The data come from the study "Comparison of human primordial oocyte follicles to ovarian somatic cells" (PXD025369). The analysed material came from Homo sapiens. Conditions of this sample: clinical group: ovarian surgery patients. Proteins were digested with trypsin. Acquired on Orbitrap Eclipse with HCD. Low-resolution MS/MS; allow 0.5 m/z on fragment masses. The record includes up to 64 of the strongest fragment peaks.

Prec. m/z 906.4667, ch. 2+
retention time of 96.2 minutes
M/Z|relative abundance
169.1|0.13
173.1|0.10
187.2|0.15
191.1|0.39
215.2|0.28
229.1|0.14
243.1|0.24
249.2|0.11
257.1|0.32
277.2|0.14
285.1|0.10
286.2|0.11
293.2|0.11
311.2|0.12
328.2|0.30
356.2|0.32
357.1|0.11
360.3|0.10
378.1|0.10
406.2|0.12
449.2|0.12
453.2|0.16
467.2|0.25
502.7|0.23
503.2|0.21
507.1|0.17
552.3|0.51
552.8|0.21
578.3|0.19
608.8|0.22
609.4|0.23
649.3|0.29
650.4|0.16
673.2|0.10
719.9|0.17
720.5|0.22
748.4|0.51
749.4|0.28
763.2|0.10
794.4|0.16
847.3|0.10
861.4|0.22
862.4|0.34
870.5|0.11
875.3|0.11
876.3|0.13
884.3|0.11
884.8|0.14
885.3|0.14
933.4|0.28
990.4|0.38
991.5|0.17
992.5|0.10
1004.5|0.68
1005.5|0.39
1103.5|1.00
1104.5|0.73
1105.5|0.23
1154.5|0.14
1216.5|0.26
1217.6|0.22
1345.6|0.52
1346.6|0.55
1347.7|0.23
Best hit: VGAGAPVYM(+15.99)AAVLEYLTA
Assignment confidence: very high, 98%
Could also be: none
Mods: oxidation on M9; Calculated monoisotopic mass: 1810.9175 Da; Matched intensity: 54%; Bonds covered: 11 of 17; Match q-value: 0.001; Measured neutral mass: 1810.919 Da; Cleavage: one end was not made by the enzyme
Fragment matches: 173.1 is y(2)-H2O; 191.1 is y(2); 257.1 is a(4); 285.1 is b(4); 286.2 is y(3)-H2O; 328.2 is a(5); 356.2 is b(5); 357.1 is b(5) iso1; 449.2 is y(4)-H2O; 453.2 is b(6); 467.2 is y(4); 552.3 is b(7); 578.3 is y(5)-H2O; 861.4 is y(8)-H2O; 862.4 is b(9); 933.4 is b(10); 1004.5 is b(11); 1005.5 is b(11) iso1; 1103.5 is b(12); 1104.5 is b(12) iso1; 1216.5 is b(13); 1217.6 is b(13) iso1; 1345.6 is b(14); 1346.6 is b(14) iso1